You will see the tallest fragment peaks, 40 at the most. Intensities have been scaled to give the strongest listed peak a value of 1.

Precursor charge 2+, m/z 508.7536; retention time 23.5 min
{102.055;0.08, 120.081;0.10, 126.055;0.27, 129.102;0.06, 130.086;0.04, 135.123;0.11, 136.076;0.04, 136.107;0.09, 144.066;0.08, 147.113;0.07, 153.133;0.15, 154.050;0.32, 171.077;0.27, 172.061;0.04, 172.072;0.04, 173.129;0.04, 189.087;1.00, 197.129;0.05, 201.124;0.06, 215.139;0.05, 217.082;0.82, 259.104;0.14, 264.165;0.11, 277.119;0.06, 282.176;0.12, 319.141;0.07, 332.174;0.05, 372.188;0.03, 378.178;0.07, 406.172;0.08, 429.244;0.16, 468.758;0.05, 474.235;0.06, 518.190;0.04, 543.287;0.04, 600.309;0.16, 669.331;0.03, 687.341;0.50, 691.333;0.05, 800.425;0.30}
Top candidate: SELSGNFEK[Label:13C(6)] 0.99
Theoretical neutral mass: 1015.4918 Da
Matched intensity: 73%
Bonds covered: 7 of 8
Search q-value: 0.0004
Source protein: Annexin A11 (Anxa11, P97384)
Residues: 254-262
Organism: Mus musculus
Neutral mass: 1015.493 Da
Fragment assignments:
{102.055;0.08 E immonium, 120.081;0.10 F immonium, 126.055;0.27 unassigned, 129.102;0.06 unassigned, 130.086;0.04 unassigned, 135.123;0.11 y1-H2O, 136.076;0.04 unassigned, 136.107;0.09 y1-NH3, 144.066;0.08 unassigned, 147.113;0.07 unassigned, 153.133;0.15 y1, 154.050;0.32 unassigned, 171.077;0.27 unassigned, 172.061;0.04 unassigned, 172.072;0.04 internal GN, 173.129;0.04 internal LS-CO, 189.087;1.00 a2, 197.129;0.05 unassigned, 201.124;0.06 internal LS, 215.139;0.05 unassigned, 217.082;0.82 b2, 259.104;0.14 internal SGN, 264.165;0.11 y2-H2O, 277.119;0.06 internal FE, 282.176;0.12 y2, 319.141;0.07 internal GNF, 332.174;0.05 unassigned, 372.188;0.03 internal LSGN, 378.178;0.07 unassigned, 406.172;0.08 internal SGNF, 429.244;0.16 y3, 468.758;0.05 unassigned, 474.235;0.06 unassigned, 518.190;0.04 unassigned, 543.287;0.04 y4, 600.309;0.16 y5, 669.331;0.03 y6-H2O, 687.341;0.50 y6, 691.333;0.05 unassigned, 800.425;0.30 y7}

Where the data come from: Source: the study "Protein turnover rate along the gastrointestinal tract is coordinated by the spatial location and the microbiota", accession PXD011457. The sample derives from Mus musculus. Experimental condition: treatment: germ-free. Enzyme: trypsin. Fragmentation type: HCD.